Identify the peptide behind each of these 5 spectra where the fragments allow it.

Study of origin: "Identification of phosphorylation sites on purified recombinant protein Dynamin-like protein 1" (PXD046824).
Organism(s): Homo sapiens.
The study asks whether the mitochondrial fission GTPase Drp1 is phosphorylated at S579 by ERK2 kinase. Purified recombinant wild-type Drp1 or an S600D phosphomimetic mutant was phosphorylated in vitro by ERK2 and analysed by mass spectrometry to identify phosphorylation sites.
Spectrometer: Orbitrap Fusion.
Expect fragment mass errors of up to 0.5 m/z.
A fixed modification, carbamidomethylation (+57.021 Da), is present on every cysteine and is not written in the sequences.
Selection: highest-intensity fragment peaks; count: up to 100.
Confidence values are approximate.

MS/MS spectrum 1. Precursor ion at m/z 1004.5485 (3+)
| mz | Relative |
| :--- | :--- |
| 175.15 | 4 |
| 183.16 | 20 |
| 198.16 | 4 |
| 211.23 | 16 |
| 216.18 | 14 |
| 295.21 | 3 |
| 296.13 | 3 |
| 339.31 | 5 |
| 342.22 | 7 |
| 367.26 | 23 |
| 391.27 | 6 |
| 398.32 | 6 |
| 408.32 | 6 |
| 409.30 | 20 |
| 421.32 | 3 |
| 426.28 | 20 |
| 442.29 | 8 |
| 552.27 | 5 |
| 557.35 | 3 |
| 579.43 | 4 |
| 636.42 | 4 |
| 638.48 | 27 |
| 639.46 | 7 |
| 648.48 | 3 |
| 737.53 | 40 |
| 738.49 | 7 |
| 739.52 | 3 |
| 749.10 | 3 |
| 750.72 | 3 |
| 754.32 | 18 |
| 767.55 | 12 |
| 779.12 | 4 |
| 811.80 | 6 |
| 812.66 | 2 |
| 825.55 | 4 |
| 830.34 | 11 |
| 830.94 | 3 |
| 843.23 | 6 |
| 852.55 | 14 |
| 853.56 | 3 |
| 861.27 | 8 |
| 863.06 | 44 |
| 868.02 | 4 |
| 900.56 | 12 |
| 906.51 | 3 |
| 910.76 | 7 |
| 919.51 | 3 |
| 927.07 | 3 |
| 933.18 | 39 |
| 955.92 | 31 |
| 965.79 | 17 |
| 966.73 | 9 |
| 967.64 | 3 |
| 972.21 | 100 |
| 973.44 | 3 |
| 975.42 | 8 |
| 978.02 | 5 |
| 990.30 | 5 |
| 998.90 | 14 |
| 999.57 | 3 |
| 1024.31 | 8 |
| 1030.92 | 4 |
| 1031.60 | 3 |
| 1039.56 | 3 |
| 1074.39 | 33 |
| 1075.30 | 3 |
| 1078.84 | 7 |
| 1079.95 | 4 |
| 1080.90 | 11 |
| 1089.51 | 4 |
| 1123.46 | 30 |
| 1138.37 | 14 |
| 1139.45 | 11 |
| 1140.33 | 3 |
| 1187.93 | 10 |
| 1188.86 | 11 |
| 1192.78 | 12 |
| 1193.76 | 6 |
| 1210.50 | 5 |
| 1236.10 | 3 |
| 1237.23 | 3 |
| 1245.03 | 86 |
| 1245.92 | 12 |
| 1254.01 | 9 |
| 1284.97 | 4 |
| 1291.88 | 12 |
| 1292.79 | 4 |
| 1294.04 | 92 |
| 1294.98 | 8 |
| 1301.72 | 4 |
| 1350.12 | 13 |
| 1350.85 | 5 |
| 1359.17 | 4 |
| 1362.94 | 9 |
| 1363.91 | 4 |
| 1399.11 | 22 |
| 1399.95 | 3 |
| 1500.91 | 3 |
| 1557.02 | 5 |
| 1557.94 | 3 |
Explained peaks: 175.15 y1 +R, 442.29 y4 +PVA, 638.48 y6 +PV, 737.53 y7 +V, 852.55 y8 +D, 965.79 y9 +L, 1078.84 y10 +L, 1192.78 y11 +N, 1291.88 y12 +V, 1362.94 y13 +A, 750.72 y14++ +H, 1557.02 y15 +G, 779.12 y15++, 843.23 y16++ +K, 955.92 y18++ +PQ, 1123.46 y21++ +PAS[+79.9663], 1188.86 y22++ +M, 1294.04 y24++ +PI, 863.06 y24+++, 1399.11 y26++ +PI, 933.18 y26+++, 216.18 b2 +SK, 426.28 b4 +PI, 636.42 b6 +PI, 767.55 b7 +M, 910.76 b17++, 1024.31 b19++ +NL, 1080.90 b20++ +L, 1138.37 b21++ +D, 1187.93 b22++ +V, 990.30 y19-H3PO4++, 198.16 b2-H2O, 295.21 b3-H2O, 408.32 b4-H2O, 409.30 b4-NH3, 975.42 b19-H3PO4++, 1031.60 b20-H3PO4++, 398.32 a4, 900.56 y25+++ or y26-H3PO4+++, 1074.39 y21-H3PO4++ or y20++, 1245.03 y23++ or y24-H3PO4++, 1350.12 y25++ or y26-H3PO4++, 972.21 parent-H3PO4+++, 998.90 parent-H2O+++, 639.46 y6 M+1, 738.49 y7 M+1, 853.56 y8 M+1, 966.73 y9 M+1, 1079.95 y10 M+1, 1193.76 y11 M+1, 1292.79 y12 M+1, 1363.91 y13 M+1, 1557.94 y15 M+1
Ranking: {"SKPIPIMPAS[+79.9663]PQKGHAVNLLDVPVPVAR": 0.99}
Modifications: phosphorylation on S10
Intensity explained: 77%
Protein: Dynamin-1-like protein (DNM1L, O00429)
Organism: Homo sapiens

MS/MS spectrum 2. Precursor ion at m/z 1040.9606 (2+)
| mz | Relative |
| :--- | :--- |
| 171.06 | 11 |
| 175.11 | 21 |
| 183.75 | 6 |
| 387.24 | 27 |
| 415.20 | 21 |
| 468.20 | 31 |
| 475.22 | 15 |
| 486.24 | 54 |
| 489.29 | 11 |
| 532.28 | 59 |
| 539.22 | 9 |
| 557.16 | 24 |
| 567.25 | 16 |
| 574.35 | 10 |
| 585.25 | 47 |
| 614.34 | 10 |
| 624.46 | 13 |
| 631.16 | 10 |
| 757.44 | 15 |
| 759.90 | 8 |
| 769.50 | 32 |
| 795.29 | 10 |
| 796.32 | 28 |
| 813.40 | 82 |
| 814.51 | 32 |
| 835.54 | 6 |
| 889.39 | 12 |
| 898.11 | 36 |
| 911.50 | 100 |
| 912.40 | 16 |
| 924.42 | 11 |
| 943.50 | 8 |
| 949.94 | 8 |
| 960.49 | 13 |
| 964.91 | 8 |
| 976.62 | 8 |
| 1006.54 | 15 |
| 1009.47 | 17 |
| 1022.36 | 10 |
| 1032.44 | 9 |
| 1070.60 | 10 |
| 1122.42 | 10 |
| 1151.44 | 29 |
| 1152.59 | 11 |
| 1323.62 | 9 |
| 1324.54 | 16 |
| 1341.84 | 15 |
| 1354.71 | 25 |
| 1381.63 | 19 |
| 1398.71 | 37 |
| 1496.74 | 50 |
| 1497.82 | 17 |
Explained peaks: 175.11 y1 +R, 475.22 y3 +NW, 532.28 y4 +G, 911.50 y7 +PT[+79.9663]T, 1324.54 y11, 1496.74 y13 +GD, 171.06 b2 +VA, 486.24 b7, 585.25 b8 +V, 757.44 b10 +GD, 813.40 y7-H3PO4, 1022.36 y8-H2O, 1070.60 y9-H3PO4, 1151.44 y9-NH3, 1398.71 y13-H3PO4, 468.20 b7-H2O, 567.25 b8-H2O, 624.46 b9-H2O, 614.34 a9, 796.32 b11-H2O or y6-H2O, 814.51 y7-H3PO4 M+1, 912.40 y7 M+1
Ranking: {"VASGGGGVGDGVQEPT[+79.9663]TGNWR": 0.60, "VASGGGGVGDGVQEPTT[+79.9663]GNWR": 0.35}
The peaks do not settle the modification site.
Protein: Dynamin-1-like protein (DNM1L, O00429)
Organism: Homo sapiens

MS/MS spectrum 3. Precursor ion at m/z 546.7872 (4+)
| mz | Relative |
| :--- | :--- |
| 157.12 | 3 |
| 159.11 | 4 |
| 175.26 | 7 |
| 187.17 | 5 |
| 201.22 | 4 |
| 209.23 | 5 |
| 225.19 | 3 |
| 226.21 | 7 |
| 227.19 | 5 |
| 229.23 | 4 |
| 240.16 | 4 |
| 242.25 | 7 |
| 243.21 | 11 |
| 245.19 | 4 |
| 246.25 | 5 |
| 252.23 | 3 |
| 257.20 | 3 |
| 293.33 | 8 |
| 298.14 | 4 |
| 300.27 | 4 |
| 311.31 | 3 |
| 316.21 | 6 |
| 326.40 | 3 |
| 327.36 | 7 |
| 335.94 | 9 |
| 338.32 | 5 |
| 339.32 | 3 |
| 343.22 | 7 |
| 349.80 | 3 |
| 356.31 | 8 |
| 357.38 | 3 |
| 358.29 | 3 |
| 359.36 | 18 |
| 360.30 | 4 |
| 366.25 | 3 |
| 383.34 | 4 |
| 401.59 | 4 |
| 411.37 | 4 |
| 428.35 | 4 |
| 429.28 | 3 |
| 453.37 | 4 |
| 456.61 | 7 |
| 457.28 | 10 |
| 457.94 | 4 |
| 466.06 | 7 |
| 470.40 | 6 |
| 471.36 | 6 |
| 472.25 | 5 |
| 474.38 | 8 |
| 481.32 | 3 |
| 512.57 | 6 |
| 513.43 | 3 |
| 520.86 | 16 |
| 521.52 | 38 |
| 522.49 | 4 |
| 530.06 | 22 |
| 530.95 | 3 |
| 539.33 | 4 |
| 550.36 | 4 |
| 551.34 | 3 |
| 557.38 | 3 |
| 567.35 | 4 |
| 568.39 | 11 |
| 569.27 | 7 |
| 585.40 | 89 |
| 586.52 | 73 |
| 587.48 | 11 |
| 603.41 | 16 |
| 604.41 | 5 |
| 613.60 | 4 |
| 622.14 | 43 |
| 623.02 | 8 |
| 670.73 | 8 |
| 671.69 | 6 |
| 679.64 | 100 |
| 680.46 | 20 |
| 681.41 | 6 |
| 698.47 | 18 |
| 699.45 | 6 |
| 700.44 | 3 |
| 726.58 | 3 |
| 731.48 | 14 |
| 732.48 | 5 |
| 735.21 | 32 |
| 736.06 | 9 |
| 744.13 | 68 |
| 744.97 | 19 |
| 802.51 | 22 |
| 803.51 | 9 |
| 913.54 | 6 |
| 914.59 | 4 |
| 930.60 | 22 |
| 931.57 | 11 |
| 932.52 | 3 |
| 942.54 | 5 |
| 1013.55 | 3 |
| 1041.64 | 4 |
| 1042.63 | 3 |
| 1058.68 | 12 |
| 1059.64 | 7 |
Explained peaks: 175.26 y1 +R, 246.25 y2 +A, 359.36 y3 +L, 474.38 y4 +D, 603.41 y5 +E, 731.48 y6 +K, 802.51 y7 +A, 930.60 y8 +Q, 1058.68 y9 +Q, 530.06 y9++, 622.14 y11++ +AL, 679.64 y12++ +D, 744.13 y13++ +E, 243.21 b2 +NK, 356.31 b3 +L, 470.40 b4 +N, 585.40 b5 +D, 293.33 b5++, 698.47 b6 +L, 942.54 b8 +ED, 1013.55 b9 +A, 457.28 y4-NH3, 520.86 y9-H2O++, 225.19 b2-H2O, 226.21 b2-NH3, 338.32 b3-H2O, 567.35 b5-H2O, 568.39 b5-NH3, 360.30 y3 M+1, 604.41 y5 M+1, 699.45 b6 M+1, 732.48 y6 M+1, 803.51 y7 M+1, 931.57 y8 M+1, 1059.64 y9 M+1
Ranking: {"NKLNDLEDALQQAKEDLAR": 0.90}
Modifications: none
Intensity explained: 57%

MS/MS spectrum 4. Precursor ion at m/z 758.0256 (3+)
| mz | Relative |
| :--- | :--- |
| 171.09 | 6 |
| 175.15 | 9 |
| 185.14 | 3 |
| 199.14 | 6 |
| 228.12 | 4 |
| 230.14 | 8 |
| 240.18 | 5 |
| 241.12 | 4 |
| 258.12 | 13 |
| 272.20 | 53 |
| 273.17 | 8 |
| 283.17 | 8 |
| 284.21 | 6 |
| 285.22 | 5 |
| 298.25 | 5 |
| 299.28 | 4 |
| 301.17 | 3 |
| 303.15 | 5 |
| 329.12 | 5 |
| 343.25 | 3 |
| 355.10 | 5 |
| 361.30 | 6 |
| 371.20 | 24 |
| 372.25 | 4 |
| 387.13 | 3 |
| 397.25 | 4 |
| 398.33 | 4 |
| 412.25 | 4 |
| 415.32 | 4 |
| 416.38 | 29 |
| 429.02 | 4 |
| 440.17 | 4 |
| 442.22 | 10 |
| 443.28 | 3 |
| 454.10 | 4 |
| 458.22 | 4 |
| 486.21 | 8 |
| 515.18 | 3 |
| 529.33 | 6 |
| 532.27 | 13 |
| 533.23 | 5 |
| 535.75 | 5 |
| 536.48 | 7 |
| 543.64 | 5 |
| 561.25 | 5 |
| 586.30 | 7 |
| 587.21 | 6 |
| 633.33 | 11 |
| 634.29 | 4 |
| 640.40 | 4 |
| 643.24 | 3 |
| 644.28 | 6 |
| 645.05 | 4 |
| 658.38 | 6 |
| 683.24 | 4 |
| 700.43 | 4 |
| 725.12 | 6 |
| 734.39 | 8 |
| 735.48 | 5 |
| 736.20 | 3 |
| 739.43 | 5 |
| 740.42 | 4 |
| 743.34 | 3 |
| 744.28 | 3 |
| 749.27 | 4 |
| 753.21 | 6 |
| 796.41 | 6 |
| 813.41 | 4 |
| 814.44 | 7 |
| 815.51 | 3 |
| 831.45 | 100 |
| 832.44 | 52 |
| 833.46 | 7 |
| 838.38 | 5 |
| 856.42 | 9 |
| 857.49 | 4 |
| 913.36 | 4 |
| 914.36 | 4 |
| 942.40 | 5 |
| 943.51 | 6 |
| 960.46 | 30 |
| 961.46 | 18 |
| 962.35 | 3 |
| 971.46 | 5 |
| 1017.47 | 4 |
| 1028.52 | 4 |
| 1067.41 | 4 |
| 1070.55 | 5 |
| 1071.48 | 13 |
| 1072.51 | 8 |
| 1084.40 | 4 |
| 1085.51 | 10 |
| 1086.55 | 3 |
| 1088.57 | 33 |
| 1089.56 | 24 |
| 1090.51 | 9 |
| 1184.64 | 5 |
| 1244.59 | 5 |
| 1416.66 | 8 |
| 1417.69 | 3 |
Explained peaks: 175.15 y1 +R, 831.45 y7, 416.38 y7++, 960.46 y8 +E, 1088.57 y9 +Q, 397.25 b3 +S[+79.9663]TK, 744.28 b6 +SFI, 1184.64 b11, 1070.55 y9-H2O, 1071.48 y9-NH3, 171.09 b2-H3PO4, 832.44 y7 M+1, 961.46 y8 M+1, 1072.51 y9-NH3 M+1, 1089.56 y9 M+1
Ranking: {"S[+79.9663]TKSFIKPASGQEAM[+15.9949]GHLMR": 0.35, "S[+79.9663]TKSFIKPASGQEAMGHLM[+15.9949]R": 0.35, "ST[+79.9663]KSFIKPASGQEAM[+15.9949]GHLMR": 0.20, "STKS[+79.9663]FIKPASGQEAM[+15.9949]GHLMR": 0.05}
The peaks do not settle the modification site.

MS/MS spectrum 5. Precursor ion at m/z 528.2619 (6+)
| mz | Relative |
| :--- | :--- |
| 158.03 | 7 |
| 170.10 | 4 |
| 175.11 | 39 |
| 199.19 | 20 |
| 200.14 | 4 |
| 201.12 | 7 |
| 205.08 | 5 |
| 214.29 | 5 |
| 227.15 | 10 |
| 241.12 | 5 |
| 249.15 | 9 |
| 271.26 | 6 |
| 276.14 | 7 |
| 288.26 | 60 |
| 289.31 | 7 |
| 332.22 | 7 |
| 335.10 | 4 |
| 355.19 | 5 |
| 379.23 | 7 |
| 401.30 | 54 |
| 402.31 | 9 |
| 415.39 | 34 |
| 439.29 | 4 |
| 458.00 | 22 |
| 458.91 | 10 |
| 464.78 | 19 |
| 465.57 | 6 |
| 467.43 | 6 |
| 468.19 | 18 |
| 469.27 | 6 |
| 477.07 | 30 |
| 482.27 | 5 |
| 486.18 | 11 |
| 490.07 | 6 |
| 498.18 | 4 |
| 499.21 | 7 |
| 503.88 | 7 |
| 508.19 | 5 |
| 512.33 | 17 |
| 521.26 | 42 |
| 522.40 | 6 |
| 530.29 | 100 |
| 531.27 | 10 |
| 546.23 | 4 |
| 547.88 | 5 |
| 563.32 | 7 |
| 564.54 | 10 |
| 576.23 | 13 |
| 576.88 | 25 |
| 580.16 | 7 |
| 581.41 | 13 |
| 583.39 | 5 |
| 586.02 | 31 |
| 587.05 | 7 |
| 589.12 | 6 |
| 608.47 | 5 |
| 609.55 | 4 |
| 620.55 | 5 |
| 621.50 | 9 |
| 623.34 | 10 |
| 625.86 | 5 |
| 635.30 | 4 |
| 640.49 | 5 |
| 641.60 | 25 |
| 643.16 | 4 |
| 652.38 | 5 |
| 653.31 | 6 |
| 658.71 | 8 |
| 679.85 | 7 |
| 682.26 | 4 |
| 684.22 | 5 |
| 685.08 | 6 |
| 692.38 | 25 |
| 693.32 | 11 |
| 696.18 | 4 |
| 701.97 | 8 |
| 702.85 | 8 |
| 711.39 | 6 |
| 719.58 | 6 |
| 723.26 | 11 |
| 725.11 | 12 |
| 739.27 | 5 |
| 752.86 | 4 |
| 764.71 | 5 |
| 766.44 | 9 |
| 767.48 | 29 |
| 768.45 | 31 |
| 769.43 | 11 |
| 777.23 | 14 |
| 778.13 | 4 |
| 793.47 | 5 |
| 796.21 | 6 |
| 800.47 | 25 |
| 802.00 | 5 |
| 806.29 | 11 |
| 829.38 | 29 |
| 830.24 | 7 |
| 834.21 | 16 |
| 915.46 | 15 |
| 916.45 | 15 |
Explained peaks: no assignments
Ranking: unassigned